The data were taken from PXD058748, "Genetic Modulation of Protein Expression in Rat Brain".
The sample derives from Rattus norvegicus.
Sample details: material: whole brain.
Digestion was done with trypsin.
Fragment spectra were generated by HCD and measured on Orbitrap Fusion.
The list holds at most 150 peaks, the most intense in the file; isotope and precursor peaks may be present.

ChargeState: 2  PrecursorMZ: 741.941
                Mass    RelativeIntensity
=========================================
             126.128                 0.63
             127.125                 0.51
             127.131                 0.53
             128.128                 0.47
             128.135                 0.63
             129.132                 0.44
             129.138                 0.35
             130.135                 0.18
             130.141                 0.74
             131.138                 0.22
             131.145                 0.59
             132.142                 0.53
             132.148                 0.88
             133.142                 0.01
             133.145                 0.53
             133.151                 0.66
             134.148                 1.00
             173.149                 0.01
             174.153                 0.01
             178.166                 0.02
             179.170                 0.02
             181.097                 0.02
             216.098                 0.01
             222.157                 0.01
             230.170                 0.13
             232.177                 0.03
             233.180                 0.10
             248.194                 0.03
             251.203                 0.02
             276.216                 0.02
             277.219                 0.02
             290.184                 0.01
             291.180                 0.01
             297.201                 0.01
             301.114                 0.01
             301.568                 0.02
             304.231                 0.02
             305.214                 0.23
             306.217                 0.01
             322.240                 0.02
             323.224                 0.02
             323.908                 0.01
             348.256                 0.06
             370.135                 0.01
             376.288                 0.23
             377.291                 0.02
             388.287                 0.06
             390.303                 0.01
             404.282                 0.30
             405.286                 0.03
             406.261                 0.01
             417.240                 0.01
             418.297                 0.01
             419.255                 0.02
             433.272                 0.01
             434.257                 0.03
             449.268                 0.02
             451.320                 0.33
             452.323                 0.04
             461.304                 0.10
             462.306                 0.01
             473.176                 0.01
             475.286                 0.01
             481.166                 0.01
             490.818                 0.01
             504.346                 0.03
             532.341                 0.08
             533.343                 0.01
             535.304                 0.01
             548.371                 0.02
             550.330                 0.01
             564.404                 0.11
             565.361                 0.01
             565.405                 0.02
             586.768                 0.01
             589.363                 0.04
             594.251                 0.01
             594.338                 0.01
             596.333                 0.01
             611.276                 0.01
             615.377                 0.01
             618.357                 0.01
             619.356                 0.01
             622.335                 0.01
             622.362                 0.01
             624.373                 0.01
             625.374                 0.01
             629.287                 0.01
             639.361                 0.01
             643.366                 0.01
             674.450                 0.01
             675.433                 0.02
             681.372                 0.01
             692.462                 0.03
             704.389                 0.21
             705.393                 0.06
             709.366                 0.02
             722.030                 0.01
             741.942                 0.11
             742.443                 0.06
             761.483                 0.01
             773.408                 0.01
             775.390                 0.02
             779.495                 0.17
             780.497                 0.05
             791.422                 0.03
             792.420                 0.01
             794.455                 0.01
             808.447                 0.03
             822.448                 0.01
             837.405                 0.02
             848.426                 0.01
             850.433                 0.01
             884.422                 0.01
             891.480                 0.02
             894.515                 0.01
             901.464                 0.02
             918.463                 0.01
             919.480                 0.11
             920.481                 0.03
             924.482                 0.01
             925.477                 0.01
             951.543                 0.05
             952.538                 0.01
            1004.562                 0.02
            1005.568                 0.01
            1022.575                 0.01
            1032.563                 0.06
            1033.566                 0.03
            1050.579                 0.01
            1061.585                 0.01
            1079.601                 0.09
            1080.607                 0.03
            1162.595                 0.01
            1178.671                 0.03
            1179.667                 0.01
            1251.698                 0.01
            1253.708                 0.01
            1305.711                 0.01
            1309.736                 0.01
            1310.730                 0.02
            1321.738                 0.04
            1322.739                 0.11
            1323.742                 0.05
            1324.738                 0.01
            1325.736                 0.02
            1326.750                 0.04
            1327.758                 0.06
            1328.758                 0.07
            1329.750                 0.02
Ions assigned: y1 451.32; y2 564.40; y3 692.46; y4 779.50; y5 894.52; y6 951.54; y7 1022.58; y8 1079.60; b1 404.28; b2 461.30; b3 532.34; b4 589.36; b5 704.39; b6 791.42; b7 919.48; b8 1032.56; y3-H2O 674.45; y3-NH3 675.43; y4-H2O 761.48; y7-H2O 1004.56; y8-H2O 1061.59; b6-H2O 773.41; b7-H2O 901.46; a1 376.29; a3 504.35; a7 891.48; parent++ 741.94; int(SQ) 216.10; int(GAGD) 301.11; intact tag 305.21; tag reporter 126.13; tag reporter 127.13; tag reporter 127.13; tag reporter 128.13; tag reporter 128.14; tag reporter 129.13; tag reporter 129.14; tag reporter 130.14; tag reporter 130.14; tag reporter 131.14; tag reporter 131.15; tag reporter 132.14; tag reporter 132.15; tag reporter 133.14; tag reporter 133.15; tag reporter 133.15; tag reporter 134.15; intact tag isotope 306.22; a1 isotope 377.29; b1 isotope 405.29; y1 isotope 452.32; b2 isotope 462.31; b3 isotope 533.34; y2 isotope 565.41; b5 isotope 705.39; parent++ isotope 742.44; y4 isotope 780.50; b6 isotope 792.42; b7 isotope 920.48; y6 isotope 952.54; y7-H2O isotope 1005.57; b8 isotope 1033.57; y8 isotope 1080.61
Best candidate: (tmtpro)-VGAGDSQLK(tmtpro) (prob. 0.99)
Formula: C52[13C]14H113N13[15N]4O20 | Calculated monoisotopic mass: 1481.8699 Da | Matched intensity: 87% | Bond coverage: 8 of 8 | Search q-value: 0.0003 | Source protein: DNA mismatch repair protein Msh2 (Msh2, P54275) | Residues: 712-720 | Taxon: Rattus norvegicus